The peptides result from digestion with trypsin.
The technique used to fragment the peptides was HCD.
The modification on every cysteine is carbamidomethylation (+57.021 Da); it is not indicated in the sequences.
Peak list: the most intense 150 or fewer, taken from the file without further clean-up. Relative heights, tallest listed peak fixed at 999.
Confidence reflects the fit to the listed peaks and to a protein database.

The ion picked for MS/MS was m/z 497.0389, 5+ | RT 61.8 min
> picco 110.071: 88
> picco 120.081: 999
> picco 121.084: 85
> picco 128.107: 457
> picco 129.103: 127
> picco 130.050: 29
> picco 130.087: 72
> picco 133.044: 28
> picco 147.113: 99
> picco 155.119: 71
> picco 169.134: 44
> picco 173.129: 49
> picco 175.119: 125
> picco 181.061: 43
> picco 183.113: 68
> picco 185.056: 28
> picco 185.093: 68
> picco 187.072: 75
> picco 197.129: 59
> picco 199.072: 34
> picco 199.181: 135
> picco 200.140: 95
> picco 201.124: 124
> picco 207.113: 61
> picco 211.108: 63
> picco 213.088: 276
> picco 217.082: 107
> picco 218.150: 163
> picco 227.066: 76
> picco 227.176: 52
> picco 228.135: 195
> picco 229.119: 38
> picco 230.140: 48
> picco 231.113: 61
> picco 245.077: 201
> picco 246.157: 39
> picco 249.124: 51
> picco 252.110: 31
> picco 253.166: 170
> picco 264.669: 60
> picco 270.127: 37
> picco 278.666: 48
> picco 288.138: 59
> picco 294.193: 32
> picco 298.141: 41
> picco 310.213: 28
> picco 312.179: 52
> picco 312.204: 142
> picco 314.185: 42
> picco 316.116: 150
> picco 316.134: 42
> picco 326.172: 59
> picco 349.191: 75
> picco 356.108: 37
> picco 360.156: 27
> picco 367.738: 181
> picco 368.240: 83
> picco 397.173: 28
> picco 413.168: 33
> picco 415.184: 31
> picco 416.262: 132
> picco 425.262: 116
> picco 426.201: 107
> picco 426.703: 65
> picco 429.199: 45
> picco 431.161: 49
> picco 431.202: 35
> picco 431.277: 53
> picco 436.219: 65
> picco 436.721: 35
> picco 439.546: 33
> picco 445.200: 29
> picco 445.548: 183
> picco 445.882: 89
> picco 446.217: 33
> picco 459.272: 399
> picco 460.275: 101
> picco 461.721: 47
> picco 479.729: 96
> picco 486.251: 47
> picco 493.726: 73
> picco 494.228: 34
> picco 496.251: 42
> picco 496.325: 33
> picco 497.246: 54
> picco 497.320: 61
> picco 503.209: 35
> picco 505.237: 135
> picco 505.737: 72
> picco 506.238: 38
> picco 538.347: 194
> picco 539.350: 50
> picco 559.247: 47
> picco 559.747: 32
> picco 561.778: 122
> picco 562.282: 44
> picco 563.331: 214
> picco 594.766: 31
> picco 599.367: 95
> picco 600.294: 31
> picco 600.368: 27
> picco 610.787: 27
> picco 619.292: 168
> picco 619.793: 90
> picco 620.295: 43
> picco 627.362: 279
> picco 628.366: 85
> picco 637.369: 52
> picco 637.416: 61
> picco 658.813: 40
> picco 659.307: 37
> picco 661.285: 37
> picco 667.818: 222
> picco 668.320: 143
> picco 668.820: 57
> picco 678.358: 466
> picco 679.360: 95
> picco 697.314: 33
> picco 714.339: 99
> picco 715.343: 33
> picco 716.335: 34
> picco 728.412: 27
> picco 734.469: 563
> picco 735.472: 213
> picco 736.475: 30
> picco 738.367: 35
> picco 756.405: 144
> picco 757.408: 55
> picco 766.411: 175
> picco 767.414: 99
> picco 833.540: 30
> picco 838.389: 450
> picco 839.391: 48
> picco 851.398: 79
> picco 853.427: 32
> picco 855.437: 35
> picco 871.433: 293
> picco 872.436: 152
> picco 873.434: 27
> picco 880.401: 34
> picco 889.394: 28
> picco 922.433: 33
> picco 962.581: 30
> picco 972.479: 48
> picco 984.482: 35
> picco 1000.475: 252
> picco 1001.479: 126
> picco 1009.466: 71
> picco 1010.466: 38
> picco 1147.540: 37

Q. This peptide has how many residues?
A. 21 residues.

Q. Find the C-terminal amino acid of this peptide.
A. That is lysine (K).

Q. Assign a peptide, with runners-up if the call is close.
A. [Acetyl]-LRFPAEDEFPDLSAHNNHMAK (0.99)

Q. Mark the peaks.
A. 110.071 is Imm-H | 120.081 is Imm-F | 121.084 is Imm-F 13C | 128.107 is a1 | 129.103 is y1-H2O | 130.087 is y1-NH3 | 147.113 is y1 | 185.093 is int. PD-CO | 200.140 is y2-H2O | 201.124 is y2-NH3 | 213.088 is int. PD | 217.082 is int. ED-CO | 218.150 is y2 | 227.066 is int. ED-H2O | 229.119 is int. DL | 230.140 is b3 2+ | 245.077 is int. ED | 252.110 is int. HN | 278.666 is b4 2+ | 294.193 is b2-H2O | 298.141 is int. PAE | 312.204 is b2 | 314.185 is b5 2+ | 316.116 is int. AED | 326.172 is int. PDL | 349.191 is y3 | 360.156 is int. FPD | 413.168 is int. PAED | 426.201 is y7 2+ | 426.703 is y7 2+ 13C | 431.277 is a3 | 436.219 is b7 2+ | 436.721 is b7 2+ 13C | 445.548 is y12 3+ | 445.882 is y12 3+ 13C | 446.217 is y12 3+ 13C2 | 459.272 is b3 | 460.275 is b3 13C | 461.721 is y8 2+ | 486.251 is y4 | 503.209 is int. HNNH | 505.237 is y9 2+ | 505.737 is y9 2+ 13C | 506.238 is y9 2+ 13C2 | 561.778 is y10 2+ | 562.282 is y10 2+ 13C | 599.367 is a5 | 600.294 is y5 | 600.368 is a5 13C | 619.292 is y11 2+ | 619.793 is y11 2+ 13C | 620.295 is y11 2+ 13C2 | 627.362 is b5 | 628.366 is b5 13C | 658.813 is y12-H2O 2+ | 659.307 is y12-NH3 2+ | 667.818 is y12 2+ | 668.320 is y12 2+ 13C | 668.820 is y12 2+ 13C2 | 697.314 is y6-NH3 | 714.339 is y6 | 715.343 is y6 13C | 728.412 is a6 | 756.405 is b6 | 757.408 is b6 13C | 851.398 is y7 | 853.427 is b7-H2O | 871.433 is b7 | 872.436 is b7 13C | 873.434 is b7 13C2 | 922.433 is y8 | 972.479 is a8 | 1000.475 is b8 | 1001.479 is b8 13C | 1009.466 is y9 | 1010.466 is y9 13C | 1147.540 is b9

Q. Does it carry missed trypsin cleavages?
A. 1 missed, following R2.

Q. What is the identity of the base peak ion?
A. The annotation at m/z 120.081 is Imm-F, which stands for the immonium ion of phenylalanine.

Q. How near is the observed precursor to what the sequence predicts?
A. Against the calculated m/z of 497.0381, the error is +1.5 ppm.